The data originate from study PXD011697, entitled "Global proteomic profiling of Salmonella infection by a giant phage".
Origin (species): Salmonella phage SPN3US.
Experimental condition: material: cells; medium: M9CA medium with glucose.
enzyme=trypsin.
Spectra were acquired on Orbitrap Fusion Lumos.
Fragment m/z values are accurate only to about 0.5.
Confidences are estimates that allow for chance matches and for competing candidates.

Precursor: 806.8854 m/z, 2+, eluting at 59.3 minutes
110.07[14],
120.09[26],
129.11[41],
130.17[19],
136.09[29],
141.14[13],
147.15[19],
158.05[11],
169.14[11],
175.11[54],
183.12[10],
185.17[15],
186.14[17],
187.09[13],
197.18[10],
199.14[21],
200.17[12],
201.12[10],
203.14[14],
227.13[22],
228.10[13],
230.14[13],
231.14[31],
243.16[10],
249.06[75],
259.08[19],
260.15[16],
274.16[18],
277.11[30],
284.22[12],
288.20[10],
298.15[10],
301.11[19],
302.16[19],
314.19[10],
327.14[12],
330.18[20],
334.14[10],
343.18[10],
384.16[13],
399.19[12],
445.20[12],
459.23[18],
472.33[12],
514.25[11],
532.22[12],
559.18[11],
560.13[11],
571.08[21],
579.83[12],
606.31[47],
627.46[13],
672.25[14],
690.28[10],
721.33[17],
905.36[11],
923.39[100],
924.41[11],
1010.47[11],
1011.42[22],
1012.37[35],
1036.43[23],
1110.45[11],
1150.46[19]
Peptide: EFADNLDSDFK[Carbamidomethyl]VR
Reliability: 90%
Modifications: carbamidomethylation on K11 | Theoretical neutral mass: 1611.7529 Da | Precursor mass error: +2.1 ppm | Explained intensity: 45% | Bonds covered: 9 of 12 | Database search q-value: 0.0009 | Observed mass: 1611.756 Da | Order not shown by the fragments: E1-F2, A3-D4, D7-S8
What each peak is: imm F (120.09) | y1-NH3 (158.05) | y1 (175.11) | a2 (249.06) | b2-H2O (259.08) | y2 (274.16) | b2 (277.11) | b3-H2O (330.18) | b4-H2O (445.20) | y3 (459.23) | b5-H2O (559.18) | b5-NH3 (560.13) | y4 (606.31) | b6-H2O (672.25) | b6 (690.28) | y5 (721.33) | y7-H2O (905.36) | y7 (923.39) | y7 iso1 (924.41) | y8 (1036.43) | y9 (1150.46)